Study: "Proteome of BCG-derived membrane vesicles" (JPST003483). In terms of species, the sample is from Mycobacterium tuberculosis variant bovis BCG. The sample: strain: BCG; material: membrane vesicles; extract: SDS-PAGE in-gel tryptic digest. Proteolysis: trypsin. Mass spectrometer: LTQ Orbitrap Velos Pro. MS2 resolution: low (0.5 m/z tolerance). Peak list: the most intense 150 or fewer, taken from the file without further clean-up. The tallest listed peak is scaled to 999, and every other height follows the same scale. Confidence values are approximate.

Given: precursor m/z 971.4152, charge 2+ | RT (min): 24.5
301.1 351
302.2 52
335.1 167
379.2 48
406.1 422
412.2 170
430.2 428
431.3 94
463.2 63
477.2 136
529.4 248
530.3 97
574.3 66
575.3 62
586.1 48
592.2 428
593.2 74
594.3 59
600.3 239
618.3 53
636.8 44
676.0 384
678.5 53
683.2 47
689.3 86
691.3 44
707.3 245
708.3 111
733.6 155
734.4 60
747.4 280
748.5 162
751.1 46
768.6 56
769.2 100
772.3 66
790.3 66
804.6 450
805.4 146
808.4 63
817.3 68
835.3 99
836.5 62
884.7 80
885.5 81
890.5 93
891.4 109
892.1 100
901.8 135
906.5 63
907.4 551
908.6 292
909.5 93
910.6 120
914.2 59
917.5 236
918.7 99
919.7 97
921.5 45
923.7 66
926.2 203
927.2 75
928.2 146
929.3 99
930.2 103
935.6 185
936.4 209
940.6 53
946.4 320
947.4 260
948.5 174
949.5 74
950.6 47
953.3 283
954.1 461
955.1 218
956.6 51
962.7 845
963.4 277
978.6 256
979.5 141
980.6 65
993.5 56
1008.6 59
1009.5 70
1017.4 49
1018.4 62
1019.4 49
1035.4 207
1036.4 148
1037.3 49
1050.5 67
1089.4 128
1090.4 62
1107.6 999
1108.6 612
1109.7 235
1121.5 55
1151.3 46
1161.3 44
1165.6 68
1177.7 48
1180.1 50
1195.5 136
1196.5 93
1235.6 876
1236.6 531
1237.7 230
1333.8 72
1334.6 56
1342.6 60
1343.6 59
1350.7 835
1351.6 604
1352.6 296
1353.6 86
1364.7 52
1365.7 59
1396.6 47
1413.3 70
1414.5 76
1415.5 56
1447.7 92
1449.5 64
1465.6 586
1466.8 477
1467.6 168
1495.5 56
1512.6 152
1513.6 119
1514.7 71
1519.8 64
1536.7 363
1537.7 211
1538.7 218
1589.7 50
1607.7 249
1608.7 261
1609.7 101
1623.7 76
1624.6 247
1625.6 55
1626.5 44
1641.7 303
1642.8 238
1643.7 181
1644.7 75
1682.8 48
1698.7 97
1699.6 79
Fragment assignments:
301.1 y3
430.2 y4
529.4 y5
600.3 y6
747.4 y7
907.4 y8
978.6 y9
1107.6 y10
1235.6 y11
618.3 y11++
1350.7 y12
676.0 y12++
1465.6 y13
733.6 y13++
1536.7 y14
1607.7 y15
804.6 y15++
891.4 y16++
335.1 b2
406.1 b3
477.2 b4
592.2 b5
707.3 b6
835.3 b7
1035.4 b9
1195.5 b10
1342.6 b11
1512.6 b13
1641.7 b14
1698.7 b15
412.2 y4-H2O
1447.7 y13-H2O
1589.7 y15-H2O
689.3 b6-H2O
817.3 b7-H2O
946.4 b8-H2O
1017.4 b9-H2O
1018.4 b9-NH3
1396.6 b12-NH3
1495.5 b13-NH3
1623.7 b14-H2O
1624.6 b14-NH3
962.7 precursor-H2O++
431.3 y4 iso1
530.3 y5 iso1
593.2 b5 iso1
708.3 b6 iso1
748.5 y7 iso1
908.6 y8 iso1
979.5 y9 iso1
1019.4 b9-NH3 iso1
1036.4 b9 iso1
1108.6 y10 iso1
1196.5 b10 iso1
1236.6 y11 iso1
1343.6 b11 iso1
1351.6 y12 iso1
1466.8 y13 iso1
1513.6 b13 iso1
1537.7 y14 iso1
1608.7 y15 iso1
1625.6 b14-NH3 iso1
1642.8 b14 iso1
1699.6 b15 iso1
Top candidate: C(+57.02)C(+71.04)AADDKEAC(+57.02)FAVEGPK
Assignment confidence: 0.90
Other candidates: -
Modifications: carbamidomethylation on C1, propionamide on C2 and carbamidomethylation on C10; Molecular formula: C79H124N22O29S3; Calculated monoisotopic mass: 1940.8067 Da; Precursor mass error: +4.7 ppm; Matched intensity: 65%; Cleavages seen: 15 of 16; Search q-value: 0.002; Protein: Albumin (ALB, P02769)